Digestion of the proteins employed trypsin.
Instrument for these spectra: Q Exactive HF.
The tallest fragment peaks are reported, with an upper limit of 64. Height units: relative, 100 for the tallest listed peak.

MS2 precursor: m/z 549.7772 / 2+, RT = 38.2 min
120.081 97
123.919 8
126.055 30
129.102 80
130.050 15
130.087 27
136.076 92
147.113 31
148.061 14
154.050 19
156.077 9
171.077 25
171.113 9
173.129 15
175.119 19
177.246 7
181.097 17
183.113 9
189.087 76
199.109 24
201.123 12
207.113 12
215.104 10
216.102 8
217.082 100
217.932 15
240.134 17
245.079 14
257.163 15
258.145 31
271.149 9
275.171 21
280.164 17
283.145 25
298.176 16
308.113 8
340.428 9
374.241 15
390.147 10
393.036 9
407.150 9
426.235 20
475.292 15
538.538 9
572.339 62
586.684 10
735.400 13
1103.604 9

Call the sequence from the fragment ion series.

The precursor ion at m/z 549.7772 carries charge 2+, so its neutral mass is 1097.540 Da.

y ladder, read from the C-terminal end, beginning with water plus a proton (19.018):
y1 147.113: +128.095 = K
y2 275.171: +128.058 = Q
y3 374.241: +99.070 = V
y4 475.292: +101.051 = T
y5 572.339: +97.047 = P
y6 735.400: +163.061 = Y
Delta mass, final y ion to intact peptide (MH+): 363.15 = an unassigned stretch

Combined: (363.15 Da)YPTVQK. These steps give only the mass of each gap.

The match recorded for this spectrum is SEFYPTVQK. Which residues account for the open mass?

Gap 363.15 -> SEF (363.143)
Its calculated mass is 1097.539 Da, and the precursor gives 1097.540.

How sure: near certain, 99%
Peaks accounted for:
y(1): 147.113
y(2): 275.171
y(3): 374.241
y(4): 475.292
y(5): 572.339
y(6): 735.400
b(2): 217.082
y(1)-18: 129.102
y(1)-17: 130.087
y(2)-18: 257.163
y(2)-17: 258.145
a(2): 189.087
int. PT-28: 171.113
int. TV-28: 173.129
int. PT-18: 181.097
int. TV-18: 183.113
int. PT: 199.109
int. TV: 201.123
int. PTV-18: 280.164
int. PTV: 298.176
int. PTVQ: 426.235
imm F: 120.081
imm Y: 136.076